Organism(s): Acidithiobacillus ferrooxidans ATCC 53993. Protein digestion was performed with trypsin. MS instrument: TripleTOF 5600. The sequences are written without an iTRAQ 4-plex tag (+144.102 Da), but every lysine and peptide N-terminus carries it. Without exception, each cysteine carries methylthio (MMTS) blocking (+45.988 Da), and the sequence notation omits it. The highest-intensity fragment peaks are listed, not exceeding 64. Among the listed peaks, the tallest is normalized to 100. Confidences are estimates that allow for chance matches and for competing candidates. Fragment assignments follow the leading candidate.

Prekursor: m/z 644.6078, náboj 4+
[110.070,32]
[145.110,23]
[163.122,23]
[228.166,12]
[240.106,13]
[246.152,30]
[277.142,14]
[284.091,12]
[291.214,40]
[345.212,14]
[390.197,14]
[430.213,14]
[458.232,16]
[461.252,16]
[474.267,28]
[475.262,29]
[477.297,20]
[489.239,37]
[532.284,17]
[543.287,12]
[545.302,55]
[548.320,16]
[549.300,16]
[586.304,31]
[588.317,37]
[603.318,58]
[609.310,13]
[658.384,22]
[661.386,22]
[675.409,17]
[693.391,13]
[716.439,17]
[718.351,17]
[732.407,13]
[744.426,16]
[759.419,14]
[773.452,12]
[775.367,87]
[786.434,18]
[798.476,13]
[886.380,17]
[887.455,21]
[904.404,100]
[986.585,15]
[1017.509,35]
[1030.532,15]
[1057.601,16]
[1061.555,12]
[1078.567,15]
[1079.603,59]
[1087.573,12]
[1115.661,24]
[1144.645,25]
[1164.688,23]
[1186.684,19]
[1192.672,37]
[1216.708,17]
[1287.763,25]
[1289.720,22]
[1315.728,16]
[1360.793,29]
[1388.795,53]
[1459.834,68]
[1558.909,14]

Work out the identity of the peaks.
904.40: y8
775.37: y7
1459.83: b12
1079.60: b8
603.32: y5
545.30: b4
1388.80: b11
1192.67: b9
1017.51: y9
110.07: Imm-H
586.30: y5-NH3
246.15: b1
475.26: y4
474.27: b3
1164.69: a9
145.11: cleaved tag
658.38: b5
1289.72: b10
786.43: b6
886.38: y8-H2O
718.35: y6
458.23: y4-NH3
1558.91: b13

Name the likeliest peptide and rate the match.
#1 TVEALQHRLPVAVIEGDQQTAR: 99%